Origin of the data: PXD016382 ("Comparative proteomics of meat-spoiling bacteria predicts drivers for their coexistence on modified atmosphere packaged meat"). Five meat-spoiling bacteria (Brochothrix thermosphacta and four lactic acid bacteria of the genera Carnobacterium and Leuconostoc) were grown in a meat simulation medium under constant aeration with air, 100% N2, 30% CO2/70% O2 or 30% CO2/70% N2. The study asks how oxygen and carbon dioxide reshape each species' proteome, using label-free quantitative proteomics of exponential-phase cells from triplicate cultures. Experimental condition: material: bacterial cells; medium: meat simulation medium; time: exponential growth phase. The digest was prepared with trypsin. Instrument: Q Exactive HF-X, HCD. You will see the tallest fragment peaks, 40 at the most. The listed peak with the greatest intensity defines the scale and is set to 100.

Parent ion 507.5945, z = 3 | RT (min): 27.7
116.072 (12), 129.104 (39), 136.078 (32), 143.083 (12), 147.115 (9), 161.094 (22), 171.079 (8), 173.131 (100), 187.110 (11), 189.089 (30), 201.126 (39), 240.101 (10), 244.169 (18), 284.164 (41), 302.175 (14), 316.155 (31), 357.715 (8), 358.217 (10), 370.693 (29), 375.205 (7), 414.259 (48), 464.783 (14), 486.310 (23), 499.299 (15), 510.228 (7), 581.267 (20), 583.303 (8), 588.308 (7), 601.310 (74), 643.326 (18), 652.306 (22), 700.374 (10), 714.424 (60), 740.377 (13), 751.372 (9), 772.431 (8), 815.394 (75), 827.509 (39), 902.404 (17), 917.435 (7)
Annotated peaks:
- 147.115: y1 +K
- 917.435: b8
- 116.072: y2-NH3(2+)
- 240.101: b2-H2O
Proposed peptide: EQVN(deam)KDTTELNTK
Assignment confidence: 0.15
Close rivals: EKRDPNFDQFPK, 0.05; EQVNKDTTELN(deam)TK, 0.05
Measured neutral mass: 1519.762 Da